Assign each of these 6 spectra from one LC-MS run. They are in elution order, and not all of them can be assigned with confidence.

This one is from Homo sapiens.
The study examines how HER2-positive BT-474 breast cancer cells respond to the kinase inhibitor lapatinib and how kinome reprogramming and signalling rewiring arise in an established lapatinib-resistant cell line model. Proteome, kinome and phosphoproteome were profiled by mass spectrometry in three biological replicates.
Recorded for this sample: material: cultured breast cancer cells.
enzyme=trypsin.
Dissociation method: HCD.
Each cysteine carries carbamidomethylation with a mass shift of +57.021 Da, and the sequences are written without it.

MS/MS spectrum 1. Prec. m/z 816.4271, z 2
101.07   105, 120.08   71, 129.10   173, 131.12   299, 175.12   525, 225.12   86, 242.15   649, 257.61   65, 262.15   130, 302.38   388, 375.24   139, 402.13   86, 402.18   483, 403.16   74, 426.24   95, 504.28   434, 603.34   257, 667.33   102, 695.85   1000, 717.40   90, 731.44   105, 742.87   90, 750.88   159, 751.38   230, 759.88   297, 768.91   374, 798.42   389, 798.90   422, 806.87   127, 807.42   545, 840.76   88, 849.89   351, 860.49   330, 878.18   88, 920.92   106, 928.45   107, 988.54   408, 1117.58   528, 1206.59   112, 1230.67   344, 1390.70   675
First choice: LQCLEQEKVELSR (99%)
Formula: C68H118N20O24S
Monoisotopic mass: 1630.8349 Da
Stretches of unproven order: K8-V9
Assigned peaks:
101.07   105 (imm(Q)), 120.08   71 (?), 129.10   173 (?), 131.12   299 (?), 175.12   525 (y1+), 225.12   86 (b2-NH3+), 242.15   649 (b2+), 257.61   65 (?), 262.15   130 (y2+), 302.38   388 (?), 375.24   139 (y3+), 402.13   86 (?), 402.18   483 (b3+), 403.16   74 (CLE internal), 426.24   95 (?), 504.28   434 (y4+), 603.34   257 (?), 667.33   102 (?), 695.85   1000 (y11++), 717.40   90 (?), 731.44   105 (y6+), 742.87   90 (?), 750.88   159 (y12-H2O++), 751.38   230 (y12-H2O++ M+1), 759.88   297 (y12++), 768.91   374 (?), 798.42   389 (?), 798.90   422 (?), 806.87   127 (?), 807.42   545 (parent-H2O++), 840.76   88 (?), 849.89   351 (?), 860.49   330 (y7+), 878.18   88 (?), 920.92   106 (?), 928.45   107 (?), 988.54   408 (y8+), 1117.58   528 (y9+), 1206.59   112 (?), 1230.67   344 (y10+), 1390.70   675 (y11+)

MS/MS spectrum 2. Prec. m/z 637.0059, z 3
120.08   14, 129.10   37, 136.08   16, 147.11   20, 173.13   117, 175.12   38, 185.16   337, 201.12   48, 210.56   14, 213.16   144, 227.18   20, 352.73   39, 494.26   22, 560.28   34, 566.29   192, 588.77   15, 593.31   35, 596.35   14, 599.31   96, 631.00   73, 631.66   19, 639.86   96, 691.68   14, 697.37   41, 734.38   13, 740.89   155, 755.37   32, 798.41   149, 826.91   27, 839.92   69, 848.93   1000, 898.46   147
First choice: IVTDSDSKTEELRFLR (99%)
Formula: C82H137N23O29
Monoisotopic mass: 1907.9953 Da
Stretches of unproven order: K8-E11, L12-L15
Assigned peaks:
120.08   14 (imm(F)), 129.10   37 (?), 136.08   16 (?), 147.11   20 (?), 173.13   117 (VT-CO internal), 175.12   38 (y1+), 185.16   337 (a2+), 201.12   48 (VT internal), 210.56   14 (?), 213.16   144 (b2+), 227.18   20 (?), 352.73   39 (y5++), 494.26   22 (?), 560.28   34 (?), 566.29   192 (y14+++), 588.77   15 (?), 593.31   35 (?), 596.35   14 (y9++), 599.31   96 (y15+++), 631.00   73 (parent-H2O+++), 631.66   19 (?), 639.86   96 (y10++), 691.68   14 (?), 697.37   41 (y11++), 734.38   13 (?), 740.89   155 (y12++), 755.37   32 (?), 798.41   149 (y13++), 826.91   27 (?), 839.92   69 (y14-H2O++), 848.93   1000 (y14++), 898.46   147 (y15++)

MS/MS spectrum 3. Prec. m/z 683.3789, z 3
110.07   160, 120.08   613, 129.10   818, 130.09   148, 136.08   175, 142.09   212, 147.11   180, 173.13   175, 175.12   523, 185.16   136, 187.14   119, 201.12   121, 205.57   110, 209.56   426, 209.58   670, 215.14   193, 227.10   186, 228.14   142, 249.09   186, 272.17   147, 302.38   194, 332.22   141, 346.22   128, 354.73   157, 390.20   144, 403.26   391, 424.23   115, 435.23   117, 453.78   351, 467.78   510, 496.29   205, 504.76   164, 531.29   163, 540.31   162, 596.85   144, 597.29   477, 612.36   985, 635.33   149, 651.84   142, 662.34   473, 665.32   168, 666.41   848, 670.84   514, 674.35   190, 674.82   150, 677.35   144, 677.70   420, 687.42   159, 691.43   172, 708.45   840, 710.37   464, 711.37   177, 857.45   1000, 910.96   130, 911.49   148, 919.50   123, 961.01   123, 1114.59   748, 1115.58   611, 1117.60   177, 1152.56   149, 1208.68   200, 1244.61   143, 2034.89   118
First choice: KVRPLNPEGSLFLYGTEK (99%)
Formula: C94H150N24O27
Monoisotopic mass: 2047.1102 Da
Stretches of unproven order: K1-N6, S10-L11, Y14-E17
Assigned peaks:
110.07   160 (?), 120.08   613 (imm(F)), 129.10   818 (y1-H2O+), 130.09   148 (y1-NH3+), 136.08   175 (imm(Y)), 142.09   212 (?), 147.11   180 (y1+), 173.13   175 (?), 175.12   523 (?), 185.16   136 (?), 187.14   119 (?), 201.12   121 (?), 205.57   110 (?), 209.56   426 (?), 209.58   670 (?), 215.14   193 (?), 227.10   186 (?), 228.14   142 (?), 249.09   186 (?), 272.17   147 (?), 302.38   194 (?), 332.22   141 (?), 346.22   128 (b6-NH3++), 354.73   157 (b6++), 390.20   144 (?), 403.26   391 (b7++), 424.23   115 (?), 435.23   117 (?), 453.78   351 (?), 467.78   510 (b8++), 496.29   205 (b9++), 504.76   164 (?), 531.29   163 (b10-NH3++), 540.31   162 (?), 596.85   144 (?), 597.29   477 (y5+), 612.36   985 (?), 635.33   149 (?), 651.84   142 (?), 662.34   473 (?), 665.32   168 (?), 666.41   848 (?), 670.84   514 (y12++), 674.35   190 (?), 674.82   150 (?), 677.35   144 (?), 677.70   420 (parent-NH3+++), 687.42   159 (?), 691.43   172 (b6-NH3+), 708.45   840 (b6+), 710.37   464 (y6+), 711.37   177 (?), 857.45   1000 (y7+), 910.96   130 (?), 911.49   148 (?), 919.50   123 (?), 961.01   123 (?), 1114.59   748 (y10+), 1115.58   611 (?), 1117.60   177 (?), 1152.56   149 (?), 1208.68   200 (?), 1244.61   143 (?), 2034.89   118 (?)

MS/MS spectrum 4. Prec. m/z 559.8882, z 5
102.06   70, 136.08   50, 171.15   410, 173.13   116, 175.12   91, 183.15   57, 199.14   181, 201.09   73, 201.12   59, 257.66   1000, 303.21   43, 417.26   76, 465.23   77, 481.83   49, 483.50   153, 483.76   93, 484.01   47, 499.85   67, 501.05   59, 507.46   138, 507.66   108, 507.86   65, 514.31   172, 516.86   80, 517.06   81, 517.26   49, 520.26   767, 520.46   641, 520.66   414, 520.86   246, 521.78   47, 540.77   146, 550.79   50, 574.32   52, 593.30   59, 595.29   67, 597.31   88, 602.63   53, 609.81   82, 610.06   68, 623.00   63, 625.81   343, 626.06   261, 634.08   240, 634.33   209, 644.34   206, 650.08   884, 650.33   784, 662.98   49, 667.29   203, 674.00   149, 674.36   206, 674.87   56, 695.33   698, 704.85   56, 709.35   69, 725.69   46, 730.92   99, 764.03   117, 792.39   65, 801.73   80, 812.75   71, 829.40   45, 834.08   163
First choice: VVPPLDEDGRSLLSQM(ox)LHYDPNKR (99%)
Formula: C121H195N35O39S
Monoisotopic mass: 2794.4072 Da
Stretches of unproven order: E7-D8, G9-Q15, Y19-D20
Assigned peaks:
102.06   70 (imm(E)), 136.08   50 (imm(Y)), 171.15   410 (a2+), 173.13   116 (?), 175.12   91 (y1+), 183.15   57 (?), 199.14   181 (b2+), 201.09   73 (?), 201.12   59 (?), 257.66   1000 (y4++), 303.21   43 (y2+), 417.26   76 (y3+), 465.23   77 (y7++), 481.83   49 (?), 483.50   153 (?), 483.76   93 (?), 484.01   47 (?), 499.85   67 (?), 501.05   59 (?), 507.46   138 (?), 507.66   108 (?), 507.86   65 (?), 514.31   172 (y4+), 516.86   80 (?), 517.06   81 (?), 517.26   49 (?), 520.26   767 (y22^5), 520.46   641 (y22^5 M+1), 520.66   414 (y22^5 M+2), 520.86   246 (y22^5 M+3), 521.78   47 (y8++), 540.77   146 (?), 550.79   50 (?), 574.32   52 (?), 593.30   59 (?), 595.29   67 (y9++), 597.31   88 (?), 602.63   53 (?), 609.81   82 (?), 610.06   68 (?), 623.00   63 (?), 625.81   343 (?), 626.06   261 (?), 634.08   240 (?), 634.33   209 (?), 644.34   206 (y16+++), 650.08   884 (?), 650.33   784 (?), 662.98   49 (?), 667.29   203 (PPLDED internal), 674.00   149 (?), 674.36   206 (?), 674.87   56 (?), 695.33   698 (?), 704.85   56 (?), 709.35   69 (?), 725.69   46 (y18+++), 730.92   99 (?), 764.03   117 (y19+++), 792.39   65 (y6+), 801.73   80 (y20+++), 812.75   71 (?), 829.40   45 (?), 834.08   163 (y21+++)

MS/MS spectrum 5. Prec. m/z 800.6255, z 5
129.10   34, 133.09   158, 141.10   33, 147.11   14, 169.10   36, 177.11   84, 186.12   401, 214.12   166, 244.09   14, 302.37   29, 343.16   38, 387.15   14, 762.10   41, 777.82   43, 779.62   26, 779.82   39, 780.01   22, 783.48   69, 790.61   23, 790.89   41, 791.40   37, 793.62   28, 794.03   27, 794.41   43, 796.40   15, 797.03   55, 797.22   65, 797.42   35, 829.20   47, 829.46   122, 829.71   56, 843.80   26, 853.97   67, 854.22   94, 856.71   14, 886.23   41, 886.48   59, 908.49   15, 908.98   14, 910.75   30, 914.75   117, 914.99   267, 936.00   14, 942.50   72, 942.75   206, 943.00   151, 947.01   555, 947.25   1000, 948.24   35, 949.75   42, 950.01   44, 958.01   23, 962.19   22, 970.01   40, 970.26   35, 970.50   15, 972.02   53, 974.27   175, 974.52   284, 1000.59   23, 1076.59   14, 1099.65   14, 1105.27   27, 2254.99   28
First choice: NVENEVSTLKDQLEDLKKVSQNSQLANEKLSQLQK as its M+1 isotope (40%) / NVEN(deam)EVSTLKDQLEDLKKVSQNSQLANEKLSQLQK (5%) / anything else (55%)
Assigned peaks, assuming the first:
129.10   34 (y1-H2O+), 133.09   158 (?), 141.10   33 (?), 147.11   14 (y1+), 169.10   36 (?), 177.11   84 (?), 186.12   401 (a2+), 214.12   166 (b2+), 244.09   14 (?), 302.37   29 (?), 343.16   38 (b3+), 387.15   14 (?), 762.10   41 (y20+++), 777.82   43 (?), 779.62   26 (?), 779.82   39 (?), 780.01   22 (?), 783.48   69 (?), 790.61   23 (?), 790.89   41 (?), 791.40   37 (b14-H2O++), 793.62   28 (?), 794.03   27 (?), 794.41   43 (?), 796.40   15 (?), 797.03   55 (parent-NH3^5), 797.22   65 (parent-NH3^5 M+1), 797.42   35 (parent-NH3^5 M+2), 829.20   47 (?), 829.46   122 (?), 829.71   56 (?), 843.80   26 (?), 853.97   67 (?), 854.22   94 (?), 856.71   14 (?), 886.23   41 (?), 886.48   59 (?), 908.49   15 (y16++), 908.98   14 (?), 910.75   30 (?), 914.75   117 (?), 914.99   267 (?), 936.00   14 (?), 942.50   72 (?), 942.75   206 (?), 943.00   151 (?), 947.01   555 (?), 947.25   1000 (?), 948.24   35 (?), 949.75   42 (?), 950.01   44 (?), 958.01   23 (y17++), 962.19   22 (y25+++), 970.01   40 (?), 970.26   35 (?), 970.50   15 (?), 972.02   53 (?), 974.27   175 (?), 974.52   284 (?), 1000.59   23 (?), 1076.59   14 (?), 1099.65   14 (?), 1105.27   27 (y29+++), 2254.99   28 (?)

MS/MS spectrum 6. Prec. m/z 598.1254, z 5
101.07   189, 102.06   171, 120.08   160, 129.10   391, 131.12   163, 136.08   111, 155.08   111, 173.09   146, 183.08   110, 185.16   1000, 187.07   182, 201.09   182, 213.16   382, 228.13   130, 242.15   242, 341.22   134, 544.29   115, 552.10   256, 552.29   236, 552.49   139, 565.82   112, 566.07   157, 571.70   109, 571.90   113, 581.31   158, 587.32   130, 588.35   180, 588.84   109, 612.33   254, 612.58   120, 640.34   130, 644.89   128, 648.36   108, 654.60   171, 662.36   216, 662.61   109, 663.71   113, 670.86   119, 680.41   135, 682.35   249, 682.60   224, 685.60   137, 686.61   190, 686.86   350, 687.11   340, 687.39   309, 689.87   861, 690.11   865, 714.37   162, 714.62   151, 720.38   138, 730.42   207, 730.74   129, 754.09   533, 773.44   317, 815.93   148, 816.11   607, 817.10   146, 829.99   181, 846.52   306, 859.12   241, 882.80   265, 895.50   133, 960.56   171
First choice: IVQAEGEAEAAKMLGEALSKNPGYIKLR (99%)
Formula: C131H220N36O41S
Monoisotopic mass: 2985.5957 Da
Stretches of unproven order: I1-V2, G6-E7, A11-K12, G15-E16, S19-K20, P22-R28
Assigned peaks:
101.07   189 (imm(Q)), 102.06   171 (imm(E)), 120.08   160 (?), 129.10   391 (?), 131.12   163 (?), 136.08   111 (imm(Y)), 155.08   111 (?), 173.09   146 (?), 183.08   110 (?), 185.16   1000 (a2+), 187.07   182 (?), 201.09   182 (?), 213.16   382 (b2+), 228.13   130 (?), 242.15   242 (?), 341.22   134 (b3+), 544.29   115 (?), 552.10   256 (?), 552.29   236 (?), 552.49   139 (?), 565.82   112 (?), 566.07   157 (?), 571.70   109 (?), 571.90   113 (?), 581.31   158 (?), 587.32   130 (?), 588.35   180 (y10++), 588.84   109 (?), 612.33   254 (?), 612.58   120 (?), 640.34   130 (?), 644.89   128 (y11++), 648.36   108 (?), 654.60   171 (?), 662.36   216 (?), 662.61   109 (?), 663.71   113 (y18+++), 670.86   119 (?), 680.41   135 (y12++), 682.35   249 (?), 682.60   224 (?), 685.60   137 (?), 686.61   190 (?), 686.86   350 (?), 687.11   340 (?), 687.39   309 (y19+++), 689.87   861 (?), 690.11   865 (?), 714.37   162 (b21+++), 714.62   151 (?), 720.38   138 (?), 730.42   207 (y20+++), 730.74   129 (?), 754.09   533 (y21+++), 773.44   317 (y14++), 815.93   148 (?), 816.11   607 (y23+++), 817.10   146 (?), 829.99   181 (y15++), 846.52   306 (y7+), 859.12   241 (y24+++), 882.80   265 (y25+++), 895.50   133 (y16++), 960.56   171 (y8+)